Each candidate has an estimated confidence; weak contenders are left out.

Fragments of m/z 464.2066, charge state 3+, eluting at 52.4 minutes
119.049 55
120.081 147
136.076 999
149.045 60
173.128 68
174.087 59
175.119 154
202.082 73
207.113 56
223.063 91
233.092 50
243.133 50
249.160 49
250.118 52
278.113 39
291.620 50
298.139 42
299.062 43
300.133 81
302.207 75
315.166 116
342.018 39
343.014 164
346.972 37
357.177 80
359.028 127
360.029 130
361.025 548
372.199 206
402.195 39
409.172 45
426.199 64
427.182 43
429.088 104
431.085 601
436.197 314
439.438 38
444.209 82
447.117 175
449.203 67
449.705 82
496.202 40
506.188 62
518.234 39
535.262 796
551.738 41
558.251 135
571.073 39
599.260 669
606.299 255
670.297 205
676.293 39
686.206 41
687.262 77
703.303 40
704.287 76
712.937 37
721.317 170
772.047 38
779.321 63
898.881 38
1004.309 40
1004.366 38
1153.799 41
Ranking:
1. NSLENYAYNM[Oxidation]R (99%)
Calculated mass: 1389.5983 Da; Mass error: -0.2 ppm; Cleavages seen: 8 of 10; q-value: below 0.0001; Residues the ladder does not order: N1-S2, N9-M10
What each peak is:
119.049 55 ?
120.081 147 ?
136.076 999 imm. Y
149.045 60 ?
173.128 68 ?
174.087 59 a2
175.119 154 y1
202.082 73 b2
207.113 56 ?
223.063 91 ?
233.092 50 ?
243.133 50 internal LE
249.160 49 ?
250.118 52 internal NY-CO
278.113 39 internal NY
291.620 50 y4-NH3^2
298.139 42 b3-NH3
299.062 43 ?
300.133 81 y4^2
302.207 75 ?
315.166 116 b3
342.018 39 ?
343.014 164 ?
346.972 37 ?
357.177 80 internal LEN
359.028 127 ?
360.029 130 ?
361.025 548 ?
372.199 206 y3-CH4SO
402.195 39 ?
409.172 45 ?
426.199 64 b4-H2O
427.182 43 b4-NH3
429.088 104 ?
431.085 601 ?
436.197 314 y3
439.438 38 ?
444.209 82 b4
447.117 175 ?
449.203 67 ?
449.705 82 ?
496.202 40 ?
506.188 62 ?
518.234 39 ?
535.262 796 y4-CH4SO
551.738 41 ?
558.251 135 b5
571.073 39 ?
599.260 669 y4
606.299 255 y5-CH4SO
670.297 205 y5
676.293 39 ?
686.206 41 ?
687.262 77 ?
703.303 40 b6-H2O
704.287 76 b6-NH3
712.937 37 ?
721.317 170 b6
772.047 38 ?
779.321 63 ?
898.881 38 ?
1004.309 40 ?
1004.366 38 ?
1153.799 41 ?

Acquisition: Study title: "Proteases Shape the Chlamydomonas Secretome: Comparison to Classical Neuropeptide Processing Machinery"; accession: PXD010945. Organism of origin: Chlamydomonas reinhardtii. Sample details: material: soluble secretome of mating gametes; extract: SDS-PAGE gel slice, tryptic digest. enzyme=trypsin. Which instrument? Orbitrap Fusion.